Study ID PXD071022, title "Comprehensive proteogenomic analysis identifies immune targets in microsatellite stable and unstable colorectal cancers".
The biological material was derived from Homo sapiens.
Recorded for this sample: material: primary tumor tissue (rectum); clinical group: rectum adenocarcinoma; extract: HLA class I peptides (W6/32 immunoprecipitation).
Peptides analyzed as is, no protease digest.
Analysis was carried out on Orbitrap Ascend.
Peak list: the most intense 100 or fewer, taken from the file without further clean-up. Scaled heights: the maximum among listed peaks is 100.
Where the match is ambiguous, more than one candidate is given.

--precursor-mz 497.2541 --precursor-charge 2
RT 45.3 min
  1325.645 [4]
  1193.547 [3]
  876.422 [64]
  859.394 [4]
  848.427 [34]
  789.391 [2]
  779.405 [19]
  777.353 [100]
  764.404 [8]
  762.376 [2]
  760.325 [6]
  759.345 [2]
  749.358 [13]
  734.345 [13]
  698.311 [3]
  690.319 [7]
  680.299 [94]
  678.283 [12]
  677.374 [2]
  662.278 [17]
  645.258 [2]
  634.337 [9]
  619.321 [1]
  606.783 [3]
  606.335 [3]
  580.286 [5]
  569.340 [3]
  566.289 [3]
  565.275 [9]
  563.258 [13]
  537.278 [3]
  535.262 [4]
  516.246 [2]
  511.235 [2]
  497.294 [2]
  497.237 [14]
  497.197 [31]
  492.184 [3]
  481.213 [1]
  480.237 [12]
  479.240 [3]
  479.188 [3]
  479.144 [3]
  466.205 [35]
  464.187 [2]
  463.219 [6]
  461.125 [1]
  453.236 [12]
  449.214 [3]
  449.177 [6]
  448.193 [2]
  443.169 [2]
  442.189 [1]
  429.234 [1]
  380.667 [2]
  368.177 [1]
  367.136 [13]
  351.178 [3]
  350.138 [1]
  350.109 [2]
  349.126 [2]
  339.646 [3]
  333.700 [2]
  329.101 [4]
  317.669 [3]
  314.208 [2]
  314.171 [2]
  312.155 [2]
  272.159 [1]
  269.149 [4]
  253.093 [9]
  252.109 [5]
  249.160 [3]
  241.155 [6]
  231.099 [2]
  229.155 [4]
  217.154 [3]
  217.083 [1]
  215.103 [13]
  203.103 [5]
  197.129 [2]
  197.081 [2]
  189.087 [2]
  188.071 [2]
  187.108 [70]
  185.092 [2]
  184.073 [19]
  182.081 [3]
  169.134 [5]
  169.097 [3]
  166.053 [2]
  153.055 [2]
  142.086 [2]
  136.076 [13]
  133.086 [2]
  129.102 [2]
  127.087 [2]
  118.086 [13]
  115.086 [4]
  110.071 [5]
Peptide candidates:
- DVVNHDPVV (99%)
Monoisotopic mass: 992.4927 Da
Precursor error: +0.9 ppm
Bonds covered: 7 of 8
Neutral mass: 992.494 Da
Fragment assignments:
118.086  y_1
217.154  y_2
314.208  y_3
429.234  y_4
566.289  y_5
779.405  y_7
215.103  b_2
314.171  b_3
565.275  b_5
680.299  b_6
777.353  b_7
876.422  b_8
762.376  y_7-NH3
759.345  b_7-H2O
760.325  b_7-NH3
380.667  b_7-NH3++
859.394  b_8-NH3
187.108  a_2
537.278  a_5
749.358  a_7
848.427  a_8
169.134  internal-PV-CO
197.129  internal-PV
252.109  internal-NH
253.093  internal-HD
312.155  internal-DPV
351.178  internal-VNH
367.136  internal-NHD
449.214  internal-HDPV
464.187  internal-NHDP
466.205  internal-VNHD
110.071  imm(H)